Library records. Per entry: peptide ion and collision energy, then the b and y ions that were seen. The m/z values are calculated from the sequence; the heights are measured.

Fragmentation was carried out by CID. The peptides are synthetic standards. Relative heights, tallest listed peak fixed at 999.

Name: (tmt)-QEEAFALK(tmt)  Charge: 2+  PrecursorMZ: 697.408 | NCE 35
358.23 450 b1
376.28 909 y1
454.28 10 y6²⁺
487.27 639 b2
489.36 599 y2
518.80 80 y7²⁺
560.40 739 y3
616.31 919 b3
687.35 999 b4
707.47 529 y4
778.50 879 y5
834.42 689 b5
905.46 859 b6
907.55 719 y6
1018.54 839 b7
1036.59 799 y7

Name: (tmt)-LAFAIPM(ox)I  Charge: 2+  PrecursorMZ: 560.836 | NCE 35
376.19 889 y3
414.29 60 b2
489.27 10 y4
632.40 10 b4
745.48 999 b5

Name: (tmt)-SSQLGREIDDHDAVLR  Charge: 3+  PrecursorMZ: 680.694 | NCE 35
229.66 154 y4²⁺
387.27 26 y3
404.23 26 b2
429.75 26 b6²⁺
458.31 435 y4
470.73 26 y8²⁺
494.27 51 b7²⁺
527.27 77 y9²⁺
532.29 77 b3
550.82 51 b8²⁺
573.34 102 y5
591.79 51 y10²⁺
608.33 999 b9²⁺
645.38 179 b4
665.84 692 b10²⁺
669.84 230 y11²⁺
698.35 51 y12²⁺
702.40 51 b5
710.39 461 y6
734.37 77 b11²⁺
754.89 77 y13²⁺
791.89 717 b12²⁺
818.92 77 y14²⁺
825.42 282 y7
827.41 154 b13²⁺
858.50 26 b6
862.44 77 y15²⁺
876.94 128 b14²⁺
933.48 256 b15²⁺
940.45 128 y8

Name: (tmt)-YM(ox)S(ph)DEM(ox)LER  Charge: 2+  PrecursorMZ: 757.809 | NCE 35
304.16 20 y2
393.23 40 b1
417.25 50 y3
540.27 60 b2
564.28 120 y4
693.32 999 y5
707.27 60 b3
808.35 200 y6
822.29 360 b4
951.34 100 b5
975.35 20 y7
1098.37 60 b6
1122.38 20 y8
1211.46 40 b7
1340.50 80 b8

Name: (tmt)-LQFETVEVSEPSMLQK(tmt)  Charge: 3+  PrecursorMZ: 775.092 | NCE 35
343.25 20 b1
374.73 10 y4²⁺
376.28 190 y1
466.78 470 y6²⁺
471.31 20 b2
504.33 290 y2
531.30 40 y7²⁺
574.81 50 y8²⁺
617.42 250 y3
618.38 70 b3
624.35 50 y9²⁺
688.87 50 y10²⁺
738.40 20 y11²⁺
747.42 90 b4
748.46 100 y4
788.93 10 y12²⁺
835.49 40 y5
848.47 60 b5
932.54 999 y6
947.54 180 b6
1061.59 50 y7
1076.58 200 b7
1148.62 60 y8
1175.65 120 b8
1262.68 40 b9
1391.73 290 b10

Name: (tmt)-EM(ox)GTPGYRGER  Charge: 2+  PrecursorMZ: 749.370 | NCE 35
359.21 250 b1
570.27 250 y10²⁺
662.31 999 b10²⁺
1323.62 500 b10

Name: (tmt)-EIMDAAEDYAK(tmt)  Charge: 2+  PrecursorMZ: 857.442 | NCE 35
359.21 210 b1
376.28 190 y1
447.31 100 y2
472.30 200 b2
603.34 140 b3
610.38 779 y3
621.80 30 y9²⁺
718.36 999 b4
725.40 200 y4
789.40 210 b5
860.44 30 b6
925.48 160 y6
989.48 150 b7
996.52 699 y7
1104.51 599 b8
1111.55 160 y8
1242.59 190 y9
1267.57 70 b9
1338.61 80 b10
1355.67 120 y10

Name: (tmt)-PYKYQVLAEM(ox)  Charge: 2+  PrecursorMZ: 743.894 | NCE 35
295.10 50 y2
366.13 100 y3
455.26 40 b5²⁺
479.22 100 y4
490.29 50 b2
499.25 50 y8²⁺
504.79 100 b6²⁺
561.33 290 b7²⁺
578.29 190 y5
580.79 70 y9²⁺
596.85 240 b8²⁺
618.38 180 b3
661.37 999 b9²⁺
706.34 70 y6
781.44 70 b4
869.41 50 y7
909.50 130 b5
997.50 50 y8
1008.57 250 b6
1121.66 260 b7
1160.57 10 y9
1192.69 190 b8
1321.74 30 b9

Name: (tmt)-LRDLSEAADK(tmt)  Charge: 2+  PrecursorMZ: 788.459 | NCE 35
343.25 40 b1
376.28 739 y1
472.27 10 b6²⁺
491.30 60 y2
499.36 50 b2
543.31 20 b8²⁺
562.34 160 y3
600.82 200 b9²⁺
614.38 180 b3
617.34 30 y9²⁺
633.38 220 y4
727.47 30 b4
762.42 40 y5
814.50 20 b5
849.45 40 y6
943.54 180 b6
962.54 250 y7
1014.58 50 b7
1077.56 120 y8
1085.62 60 b8
1200.64 999 b9
1233.66 10 y9

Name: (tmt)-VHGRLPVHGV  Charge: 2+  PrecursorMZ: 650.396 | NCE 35
254.65 10 y5²⁺
312.17 150 y3
329.24 230 b1
389.24 10 y7²⁺
396.76 30 b5²⁺
411.24 20 y4
417.75 10 y8²⁺
445.28 50 b6²⁺
466.30 90 b2
486.28 120 y9²⁺
494.82 110 b7²⁺
508.29 140 y5
523.32 40 b3
563.35 999 b8²⁺
591.86 490 b9²⁺
621.37 100 y6
679.42 90 b4
777.47 30 y7
792.50 120 b5
834.49 220 y8
889.56 20 b6
971.55 719 y9
988.63 250 b7
1125.68 30 b8

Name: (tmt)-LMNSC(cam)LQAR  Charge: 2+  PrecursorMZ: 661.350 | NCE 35
244.15 20 y4²⁺
246.16 30 y2
324.17 20 y5²⁺
343.25 430 b1
374.21 40 y3
474.29 330 b2
487.30 100 y4
490.23 30 y8²⁺
588.34 340 b3
647.33 270 y5
675.37 120 b4
734.36 270 y6
835.40 529 b5
848.40 519 y7
948.48 410 b6
979.44 999 y8
1076.54 380 b7
1147.58 290 b8

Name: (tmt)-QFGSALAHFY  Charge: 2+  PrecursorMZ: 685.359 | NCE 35
329.15 50 y2
358.23 20 b1
361.19 20 y6²⁺
466.21 130 y3
505.30 10 b2
521.29 999 b8²⁺
537.25 50 y4
562.32 10 b3
594.82 859 b9²⁺
649.35 30 b4
650.33 20 y5
720.39 140 b5
721.37 40 y6
833.47 230 b6
865.42 10 y8
904.51 929 b7
1012.49 20 y9
1041.57 70 b8

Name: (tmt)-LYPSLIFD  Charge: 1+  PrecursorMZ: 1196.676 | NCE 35
343.25 40 b1
506.32 490 b2
507.28 10 y4
603.37 20 b3
690.40 180 b4
691.37 100 y6
803.49 619 b5
854.43 190 y7
916.57 999 b6
1063.64 569 b7

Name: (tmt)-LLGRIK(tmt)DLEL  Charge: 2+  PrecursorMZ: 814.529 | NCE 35
343.25 30 b1
456.34 30 b2
489.26 70 y4
513.36 10 b3
570.41 80 b6²⁺
586.86 30 y8²⁺
627.92 999 b7²⁺
643.41 70 y9²⁺
669.46 30 b4
684.46 120 b8²⁺
748.98 390 b9²⁺
782.54 120 b5
846.51 20 y5
959.60 20 y6
1172.72 20 y8
1285.80 30 y9